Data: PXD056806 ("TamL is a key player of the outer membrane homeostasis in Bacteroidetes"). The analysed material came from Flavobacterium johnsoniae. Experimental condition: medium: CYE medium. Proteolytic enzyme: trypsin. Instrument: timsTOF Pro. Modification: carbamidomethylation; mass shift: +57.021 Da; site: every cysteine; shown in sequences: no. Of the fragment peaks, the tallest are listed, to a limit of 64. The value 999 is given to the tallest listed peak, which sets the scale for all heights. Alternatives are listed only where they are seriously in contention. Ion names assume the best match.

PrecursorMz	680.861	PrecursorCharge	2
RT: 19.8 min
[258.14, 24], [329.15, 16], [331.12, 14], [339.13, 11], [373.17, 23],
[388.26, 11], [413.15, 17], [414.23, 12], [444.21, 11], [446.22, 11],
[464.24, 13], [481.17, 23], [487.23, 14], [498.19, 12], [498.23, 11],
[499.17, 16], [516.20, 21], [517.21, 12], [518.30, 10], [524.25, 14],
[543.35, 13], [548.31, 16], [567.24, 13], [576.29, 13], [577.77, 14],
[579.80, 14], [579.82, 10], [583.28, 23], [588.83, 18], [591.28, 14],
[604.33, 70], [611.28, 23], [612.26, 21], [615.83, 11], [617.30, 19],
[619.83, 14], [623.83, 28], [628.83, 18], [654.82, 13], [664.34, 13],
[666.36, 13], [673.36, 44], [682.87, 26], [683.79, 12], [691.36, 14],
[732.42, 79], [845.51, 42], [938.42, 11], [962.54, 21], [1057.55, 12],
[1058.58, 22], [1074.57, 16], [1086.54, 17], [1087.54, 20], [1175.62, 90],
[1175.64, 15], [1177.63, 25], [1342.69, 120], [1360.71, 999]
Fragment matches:
258.14 → y2-NH3
331.12 → int TND
388.26 → y3
487.23 → b9^2
498.19 → b5-H2O
499.17 → b5-NH3
516.20 → b5
579.80 → y10-NH3^2
604.33 → y5
611.28 → b6-H2O
612.26 → b6-NH3
623.83 → y11^2
732.42 → y6
845.51 → y7
1057.55 → y9-NH3
1074.57 → y9
1086.54 → b10
1087.54 → b10 isotope
1175.62 → y10
1360.71 → parent
Ranked matches: {"NATNDIKSEIQK": "99%"}
Modifications: none | Molecular formula: C56H97N17O22 | Monoisotopic mass: 1359.6994 Da | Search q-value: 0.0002 | Residues whose order the peaks leave open: N4-D5, S8-E9, Q11-K12